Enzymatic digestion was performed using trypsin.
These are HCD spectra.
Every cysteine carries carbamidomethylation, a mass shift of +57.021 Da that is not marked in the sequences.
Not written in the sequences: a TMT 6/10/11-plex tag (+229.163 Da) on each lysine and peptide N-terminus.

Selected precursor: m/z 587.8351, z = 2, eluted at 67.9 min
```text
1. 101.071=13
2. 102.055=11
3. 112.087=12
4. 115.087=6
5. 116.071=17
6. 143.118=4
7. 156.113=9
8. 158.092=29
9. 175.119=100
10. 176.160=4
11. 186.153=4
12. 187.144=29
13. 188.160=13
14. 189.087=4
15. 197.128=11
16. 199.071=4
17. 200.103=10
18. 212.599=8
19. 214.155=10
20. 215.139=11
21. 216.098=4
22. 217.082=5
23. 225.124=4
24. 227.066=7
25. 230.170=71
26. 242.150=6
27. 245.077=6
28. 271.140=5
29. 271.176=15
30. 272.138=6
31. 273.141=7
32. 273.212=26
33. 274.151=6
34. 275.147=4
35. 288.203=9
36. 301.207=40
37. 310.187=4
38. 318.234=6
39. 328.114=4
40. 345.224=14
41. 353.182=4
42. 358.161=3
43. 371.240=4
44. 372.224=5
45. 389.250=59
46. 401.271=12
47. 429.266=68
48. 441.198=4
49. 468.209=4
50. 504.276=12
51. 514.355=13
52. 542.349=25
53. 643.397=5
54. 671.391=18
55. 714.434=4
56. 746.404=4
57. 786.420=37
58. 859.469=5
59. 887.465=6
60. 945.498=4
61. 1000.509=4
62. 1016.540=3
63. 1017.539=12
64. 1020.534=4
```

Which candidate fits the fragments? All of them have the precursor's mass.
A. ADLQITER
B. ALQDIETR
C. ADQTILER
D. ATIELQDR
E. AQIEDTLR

Answer: E, AQIEDTLR.

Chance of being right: 0.99
Explained peaks: 101.071 is imm. Q, 102.055 is imm. E, 112.087 is imm. R-17, 158.092 is y(1)-17, 175.119 is y(1), 187.144 is int. TL-28, 189.087 is int. DT-28, 197.128 is int. TL-18, 199.071 is int. DT-18, 214.155 is int. QI-28, 215.139 is int. TL, 217.082 is int. DT, 227.066 is int. ED-18, 230.170 is cleaved tag, 242.150 is int. QI, 245.077 is int. ED, 271.176 is y(2)-17, 273.212 is a(1), 288.203 is y(2), 301.207 is b(1), 358.161 is int. IED, 371.240 is y(3)-18, 372.224 is y(3)-17, 389.250 is y(3), 401.271 is a(2), 429.266 is b(2), 504.276 is y(4), 514.355 is a(3), 542.349 is b(3), 643.397 is a(4), 671.391 is b(4), 746.404 is y(6), 786.420 is b(5), 859.469 is a(6), 887.465 is b(6)